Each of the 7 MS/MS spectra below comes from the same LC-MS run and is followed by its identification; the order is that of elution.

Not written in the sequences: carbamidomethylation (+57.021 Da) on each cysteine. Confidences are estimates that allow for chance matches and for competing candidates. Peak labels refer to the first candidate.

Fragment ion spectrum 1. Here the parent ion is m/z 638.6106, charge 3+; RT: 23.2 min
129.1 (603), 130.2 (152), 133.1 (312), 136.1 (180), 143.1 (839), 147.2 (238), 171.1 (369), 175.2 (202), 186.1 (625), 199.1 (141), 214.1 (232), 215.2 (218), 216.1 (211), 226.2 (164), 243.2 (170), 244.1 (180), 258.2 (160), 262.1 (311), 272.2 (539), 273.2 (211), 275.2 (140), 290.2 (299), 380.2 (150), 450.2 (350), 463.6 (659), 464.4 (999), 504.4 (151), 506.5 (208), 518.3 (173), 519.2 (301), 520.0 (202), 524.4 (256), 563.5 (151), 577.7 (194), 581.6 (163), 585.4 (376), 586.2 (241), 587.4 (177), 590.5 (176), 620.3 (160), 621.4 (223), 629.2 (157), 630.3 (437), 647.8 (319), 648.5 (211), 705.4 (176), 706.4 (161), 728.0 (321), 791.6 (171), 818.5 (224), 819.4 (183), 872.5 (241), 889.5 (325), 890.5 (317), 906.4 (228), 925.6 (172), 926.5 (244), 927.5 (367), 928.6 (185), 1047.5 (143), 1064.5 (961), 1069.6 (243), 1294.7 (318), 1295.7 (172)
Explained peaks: 147.2 = y_1 +K, 275.2 = y_2 +K, 518.3 = y_4 +NE, 791.6 = y_6 +CL, 906.4 = y_7 +D, 1069.6 = y_8 +Y, 1294.7 = y_10 +PQ, 647.8 = y_10^2+, 728.0 = y_11^2+ +C, 872.5 = y_13^2+ +CE, 171.1 = b_2 +AV, 620.3 = b_5 +CEC, 129.1 = y_1-18, 258.2 = y_2-17, 590.5 = y_9-18^2+, 143.1 = a_2, 136.1 = Imm-Y, 1295.7 = y_10 isotope
Match: AVCECPQYDCLNEKK
How sure: 99%

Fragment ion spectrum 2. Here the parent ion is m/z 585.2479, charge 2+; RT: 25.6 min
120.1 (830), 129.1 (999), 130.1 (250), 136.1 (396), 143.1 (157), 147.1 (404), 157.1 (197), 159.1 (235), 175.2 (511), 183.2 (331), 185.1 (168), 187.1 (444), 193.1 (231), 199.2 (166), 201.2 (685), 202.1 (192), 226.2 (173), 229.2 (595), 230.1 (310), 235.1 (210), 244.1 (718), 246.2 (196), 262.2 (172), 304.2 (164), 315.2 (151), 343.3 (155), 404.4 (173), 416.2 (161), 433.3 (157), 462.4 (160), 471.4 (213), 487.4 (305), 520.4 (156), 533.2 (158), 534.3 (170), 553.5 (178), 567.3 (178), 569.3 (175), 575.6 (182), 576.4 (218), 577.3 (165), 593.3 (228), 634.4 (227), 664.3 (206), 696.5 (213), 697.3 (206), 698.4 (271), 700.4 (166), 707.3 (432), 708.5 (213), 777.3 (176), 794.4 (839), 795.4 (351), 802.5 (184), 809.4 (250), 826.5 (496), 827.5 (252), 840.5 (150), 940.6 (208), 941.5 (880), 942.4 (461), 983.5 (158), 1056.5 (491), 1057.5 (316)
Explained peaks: 175.2 = y_1 +R, 304.2 = y_2 +E, 433.3 = y_3 +E, 593.3 = y_4 +C, 707.3 = y_5 +N, 794.4 = y_6 +S, 941.5 = y_7 +F, 471.4 = y_7^2+, 1056.5 = y_8 +D, 229.2 = b_2 +LD, 157.1 = y_1-18, 416.2 = y_3-17, 777.3 = y_6-17, 201.2 = a_2, 576.4 = precursor-18^2+, 120.1 = Imm-F, 708.5 = y_5 isotope, 795.4 = y_6 isotope, 942.4 = y_7 isotope, 1057.5 = y_8 isotope
Match: LDFSNCEER
How sure: 99%

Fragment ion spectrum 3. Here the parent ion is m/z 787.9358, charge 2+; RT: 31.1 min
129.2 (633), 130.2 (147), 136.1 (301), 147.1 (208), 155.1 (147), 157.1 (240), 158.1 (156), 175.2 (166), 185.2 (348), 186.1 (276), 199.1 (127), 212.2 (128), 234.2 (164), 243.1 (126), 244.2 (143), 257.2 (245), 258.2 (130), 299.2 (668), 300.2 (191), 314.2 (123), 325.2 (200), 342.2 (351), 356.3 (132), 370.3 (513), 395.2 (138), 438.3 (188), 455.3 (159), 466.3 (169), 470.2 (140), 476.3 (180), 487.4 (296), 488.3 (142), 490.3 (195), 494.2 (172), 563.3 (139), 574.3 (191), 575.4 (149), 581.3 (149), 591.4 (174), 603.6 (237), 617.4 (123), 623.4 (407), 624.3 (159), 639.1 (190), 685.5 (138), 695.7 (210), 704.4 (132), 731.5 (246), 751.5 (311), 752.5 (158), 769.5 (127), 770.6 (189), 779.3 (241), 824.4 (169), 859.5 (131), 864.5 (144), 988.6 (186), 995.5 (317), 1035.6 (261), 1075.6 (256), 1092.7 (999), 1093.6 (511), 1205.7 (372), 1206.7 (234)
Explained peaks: 147.1 = y_1 +K, 234.2 = y_2 +S, 476.3 = y_4 +NQ, 623.4 = y_5 +F, 751.5 = y_6 +K, 864.5 = y_7 +I, 1035.6 = y_9 +GN, 1092.7 = y_10 +G, 1205.7 = y_11 +L, 603.6 = y_11^2+, 639.1 = y_12^2+ +A, 731.5 = y_14^2+ +AN, 185.2 = b_2 +LA, 299.2 = b_3 +N, 370.3 = b_4 +A, 824.4 = b_9, 129.2 = y_1-18, 1075.6 = y_10-17, 466.3 = b_5-17, 342.2 = a_4, 455.3 = a_5, 624.3 = y_5 isotope, 752.5 = y_6 isotope, 1093.6 = y_10 isotope, 1206.7 = y_11 isotope
Match: LANALGGNIKFNQSK
How sure: 99%

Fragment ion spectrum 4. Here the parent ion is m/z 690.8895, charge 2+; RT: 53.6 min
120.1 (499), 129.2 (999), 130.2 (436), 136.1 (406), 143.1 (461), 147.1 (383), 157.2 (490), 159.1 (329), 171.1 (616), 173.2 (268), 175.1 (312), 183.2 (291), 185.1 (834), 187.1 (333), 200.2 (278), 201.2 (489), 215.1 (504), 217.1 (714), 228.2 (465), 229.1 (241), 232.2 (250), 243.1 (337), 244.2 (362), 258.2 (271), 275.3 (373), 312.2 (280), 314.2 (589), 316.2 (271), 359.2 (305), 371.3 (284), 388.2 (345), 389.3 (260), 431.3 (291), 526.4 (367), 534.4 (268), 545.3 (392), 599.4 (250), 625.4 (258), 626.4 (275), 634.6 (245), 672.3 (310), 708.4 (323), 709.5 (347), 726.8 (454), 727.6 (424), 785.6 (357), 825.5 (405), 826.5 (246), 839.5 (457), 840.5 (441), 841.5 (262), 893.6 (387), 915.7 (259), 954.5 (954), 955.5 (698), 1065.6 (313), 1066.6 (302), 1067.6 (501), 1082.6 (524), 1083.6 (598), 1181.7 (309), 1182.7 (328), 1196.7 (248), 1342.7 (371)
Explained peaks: 147.1 = y_1 +K, 526.4 = y_4 +HEL, 625.4 = y_5 +V, 825.5 = y_7 +SL, 954.5 = y_8 +E, 1067.6 = y_9 +L, 534.4 = y_9^2+, 1196.7 = y_10 +E, 634.6 = y_11^2+ +A, 185.1 = b_2 +IA, 314.2 = b_3 +E, 129.2 = y_1-18, 371.3 = y_3-18, 157.2 = a_2, 826.5 = y_7 isotope, 955.5 = y_8 isotope
Match: IAELESLVHELK
How sure: 99%

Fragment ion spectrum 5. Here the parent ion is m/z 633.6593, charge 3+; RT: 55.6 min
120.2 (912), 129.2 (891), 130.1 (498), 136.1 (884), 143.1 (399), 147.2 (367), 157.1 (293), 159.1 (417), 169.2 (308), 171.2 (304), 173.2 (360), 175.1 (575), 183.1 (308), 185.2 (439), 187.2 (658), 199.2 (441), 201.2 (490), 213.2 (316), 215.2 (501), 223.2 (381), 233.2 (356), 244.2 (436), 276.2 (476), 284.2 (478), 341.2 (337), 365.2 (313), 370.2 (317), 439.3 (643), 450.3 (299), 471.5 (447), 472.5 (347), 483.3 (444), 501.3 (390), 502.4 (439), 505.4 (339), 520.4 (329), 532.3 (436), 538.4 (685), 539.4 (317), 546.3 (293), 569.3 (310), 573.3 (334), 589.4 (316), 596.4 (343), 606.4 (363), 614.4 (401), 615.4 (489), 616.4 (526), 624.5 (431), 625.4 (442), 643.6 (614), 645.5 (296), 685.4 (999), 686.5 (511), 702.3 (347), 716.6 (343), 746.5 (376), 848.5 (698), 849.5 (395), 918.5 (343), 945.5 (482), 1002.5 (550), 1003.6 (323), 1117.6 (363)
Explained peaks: 175.1 = y_1 +R, 276.2 = y_2 +T, 439.3 = y_3 +Y, 538.4 = y_4 +V, 685.4 = y_5 +F, 848.5 = y_6 +Y, 945.5 = y_7 +P, 1002.5 = y_8 +G, 1117.6 = y_9 +D, 643.6 = y_11^2+ +PA, 215.2 = b_2 +IT, 501.3 = b_5 +GQT, 614.4 = b_6 +I, 157.1 = y_1-18, 187.2 = a_2, 244.2 = a_3, 120.2 = Imm-F, 136.1 = Imm-Y, 539.4 = y_4 isotope, 686.5 = y_5 isotope, 849.5 = y_6 isotope, 1003.6 = y_8 isotope
Match: ITGQTIPADGPYFVYTR
How sure: 99%

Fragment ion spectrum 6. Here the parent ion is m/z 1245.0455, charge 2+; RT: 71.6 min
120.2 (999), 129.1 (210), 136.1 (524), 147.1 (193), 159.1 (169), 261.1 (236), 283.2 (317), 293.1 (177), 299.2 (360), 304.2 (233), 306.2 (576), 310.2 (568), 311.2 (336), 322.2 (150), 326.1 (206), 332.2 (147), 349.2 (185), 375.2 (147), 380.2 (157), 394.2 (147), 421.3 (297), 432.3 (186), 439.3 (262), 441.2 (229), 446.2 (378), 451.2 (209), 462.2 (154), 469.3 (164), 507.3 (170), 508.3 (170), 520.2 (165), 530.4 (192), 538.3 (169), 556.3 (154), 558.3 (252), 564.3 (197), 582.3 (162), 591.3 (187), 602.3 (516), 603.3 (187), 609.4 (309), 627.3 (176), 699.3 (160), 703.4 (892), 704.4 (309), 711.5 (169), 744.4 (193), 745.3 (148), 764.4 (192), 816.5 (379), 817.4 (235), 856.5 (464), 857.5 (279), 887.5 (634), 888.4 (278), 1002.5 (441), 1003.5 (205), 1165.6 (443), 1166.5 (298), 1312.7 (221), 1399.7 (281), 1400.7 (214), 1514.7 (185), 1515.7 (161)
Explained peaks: 147.1 = y_1 +K, 310.2 = y_2 +Y, 439.3 = y_3 +E, 602.3 = y_4 +Y, 703.4 = y_5 +T, 816.5 = y_6 +L, 887.5 = y_7 +A, 1002.5 = y_8 +D, 1165.6 = y_9 +Y, 1312.7 = y_10 +F, 1399.7 = y_11 +S, 1514.7 = y_12 +D, 159.1 = b_2 +SA, 306.2 = b_3 +F, 469.3 = b_4 +Y, 556.3 = b_5 +S, 627.3 = b_6 +A, 129.1 = y_1-18, 293.1 = y_2-17, 421.3 = y_3-18, 451.2 = b_4-18, 538.3 = b_5-18, 609.4 = b_6-18, 441.2 = a_4, 120.2 = Imm-F, 136.1 = Imm-Y, 603.3 = y_4 isotope, 704.4 = y_5 isotope, 817.4 = y_6 isotope, 888.4 = y_7 isotope, 1003.5 = y_8 isotope, 1166.5 = y_9 isotope, 1400.7 = y_11 isotope, 1515.7 = y_12 isotope
Match: SAFYSAYNADSFYDALTYEYK
How sure: 99%

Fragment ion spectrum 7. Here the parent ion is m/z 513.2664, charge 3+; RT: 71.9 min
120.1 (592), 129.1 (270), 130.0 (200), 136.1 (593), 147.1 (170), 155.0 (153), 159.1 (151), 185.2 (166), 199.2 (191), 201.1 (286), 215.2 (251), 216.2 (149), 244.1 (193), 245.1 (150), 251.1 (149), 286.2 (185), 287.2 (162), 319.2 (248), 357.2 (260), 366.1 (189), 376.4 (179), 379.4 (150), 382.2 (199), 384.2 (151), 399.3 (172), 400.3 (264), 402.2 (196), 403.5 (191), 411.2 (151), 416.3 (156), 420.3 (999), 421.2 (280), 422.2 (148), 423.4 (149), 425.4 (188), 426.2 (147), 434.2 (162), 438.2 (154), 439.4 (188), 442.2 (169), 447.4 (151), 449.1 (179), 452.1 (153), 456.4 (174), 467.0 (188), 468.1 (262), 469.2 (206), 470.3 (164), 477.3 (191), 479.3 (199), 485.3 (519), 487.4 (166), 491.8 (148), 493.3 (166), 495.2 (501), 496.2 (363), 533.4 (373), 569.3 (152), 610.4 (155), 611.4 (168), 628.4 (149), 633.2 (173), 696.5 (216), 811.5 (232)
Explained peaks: 319.2 = y_3 +SGR, 420.3 = y_4 +T, 533.4 = y_5 +I, 696.5 = y_6 +Y, 811.5 = y_7 +D, 159.1 = b_2 +GT, 628.4 = b_6, 215.2 = y_2-17, 611.4 = b_6-17, 610.4 = b_6-18 or b_11^2+, 136.1 = Imm-Y, 421.2 = y_4 isotope
Match: GTLNELVDYITSGR
How sure: 99%

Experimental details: The biological source of the sample is Exaiptasia diaphana. Host fraction separated from symbionts by centrifugation, freeze-dried; proteins from metabolite-extraction pellet by filter-aided prep (SDC, reduction, alkylation, trypsin), C18 desalting; nanoLC C18 gradient, Orbitrap Fusion Lumos DDA top-20 HCD, ion-trap MS2. The sample: material: host tissue fraction (symbionts removed). Digest: trypsin. Setup: Orbitrap Fusion Lumos, HCD. Fragment masses are of low resolution, good to about 0.5 m/z.